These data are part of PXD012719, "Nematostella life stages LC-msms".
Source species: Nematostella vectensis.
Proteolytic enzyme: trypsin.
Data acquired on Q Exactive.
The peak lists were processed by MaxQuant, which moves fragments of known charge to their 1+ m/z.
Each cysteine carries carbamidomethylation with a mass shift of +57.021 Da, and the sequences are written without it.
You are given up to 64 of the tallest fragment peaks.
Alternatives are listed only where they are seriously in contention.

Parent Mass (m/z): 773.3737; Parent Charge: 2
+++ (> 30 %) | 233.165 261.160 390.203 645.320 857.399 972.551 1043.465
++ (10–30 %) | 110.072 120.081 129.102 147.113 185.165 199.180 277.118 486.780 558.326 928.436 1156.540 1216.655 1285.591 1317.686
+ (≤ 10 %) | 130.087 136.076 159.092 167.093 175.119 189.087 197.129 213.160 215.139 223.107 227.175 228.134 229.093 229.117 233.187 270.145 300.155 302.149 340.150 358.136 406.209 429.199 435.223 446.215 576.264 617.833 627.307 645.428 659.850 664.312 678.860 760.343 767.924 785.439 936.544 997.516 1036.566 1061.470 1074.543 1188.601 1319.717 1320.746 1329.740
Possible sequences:
1. IFEIDAPDPGSDAAK	almost certain, 99%
Modified residues: none
Calculated mass: 1544.7359 Da
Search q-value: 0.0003
Source protein: leucine--tRNA ligase (NEMVEDRAFT_v1g107088, A7S765)
Protein positions: 27-41
Observed mass: 1544.733 Da
Residues whose order the peaks leave open: I1-F2, P9-A14
Ions assigned:
immonium F 120.081
y1-H2O+ 129.102
y1-NH3+ 130.087
y1+ 147.113
int(ID) 229.117
a2+ 233.165
b2+ 261.160
int(FE) 277.118
int(IDA) 300.155
b3+ 390.203
y9++ 429.199
y7-H2O+ 627.307
y7+ 645.320
y8+ 760.343
y9+ 857.399
y10+ 928.436
y11+ 1043.465
y12+ 1156.540
y13+ 1285.591